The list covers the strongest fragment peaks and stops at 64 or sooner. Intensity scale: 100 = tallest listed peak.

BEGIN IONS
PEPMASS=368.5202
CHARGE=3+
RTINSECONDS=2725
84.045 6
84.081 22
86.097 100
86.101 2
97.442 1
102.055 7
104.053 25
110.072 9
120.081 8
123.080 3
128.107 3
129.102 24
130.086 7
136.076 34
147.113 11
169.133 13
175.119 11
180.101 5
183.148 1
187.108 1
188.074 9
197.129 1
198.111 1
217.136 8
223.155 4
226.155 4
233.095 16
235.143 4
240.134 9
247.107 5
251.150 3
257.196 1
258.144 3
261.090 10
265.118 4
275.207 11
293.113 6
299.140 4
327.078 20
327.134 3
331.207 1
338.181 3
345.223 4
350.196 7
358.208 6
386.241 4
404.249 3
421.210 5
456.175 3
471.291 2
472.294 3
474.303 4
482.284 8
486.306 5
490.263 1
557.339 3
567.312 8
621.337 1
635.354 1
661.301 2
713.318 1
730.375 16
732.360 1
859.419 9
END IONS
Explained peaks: 147.113: y1+ +K, 275.207: y2+ +K, 404.249: y3+ +E, 567.312: y4+ +Y, 730.375: y5+ +Y, 859.419: y6+ +E, 129.102: y1-H2O+, 130.086: y1-NH3+, 257.196: y2-H2O+, 386.241: y3-H2O+, 421.210: y6-H2O++, 217.136: a2+, 233.095: int ME-CO, 240.134: int EK-H2O, 258.144: int EK, 261.090: int ME, 265.118: int EY-CO, 293.113: int EY, 299.140: int YY-CO, 327.134: int YY, 456.175: int EYY, 84.045: immonium E-H2O, 84.081: immonium K-NH3, 86.097: immonium L/I, 102.055: immonium E, 104.053: immonium M, 136.076: immonium Y
Call: IMEYYEKK
Confidence: almost certain
Lower-ranked matches: none in contention
Mass error: +1.7 ppm
Intensity explained: 68%
From protein: V-type proton ATPase subunit E 1 (Atp6v1e1, P50518)
Protein's organism: Mus musculus

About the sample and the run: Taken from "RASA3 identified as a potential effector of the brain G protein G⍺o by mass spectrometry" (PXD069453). The sample analysed here came from Mus musculus. Conditions of this sample: material: whole brain lysate immunoprecipitate; treatment: control IgG IP; extract: gel plug in-gel tryptic digest. Proteins were proteolysed with trypsin. Mass spectrometer Q Exactive Plus, fragmentation HCD.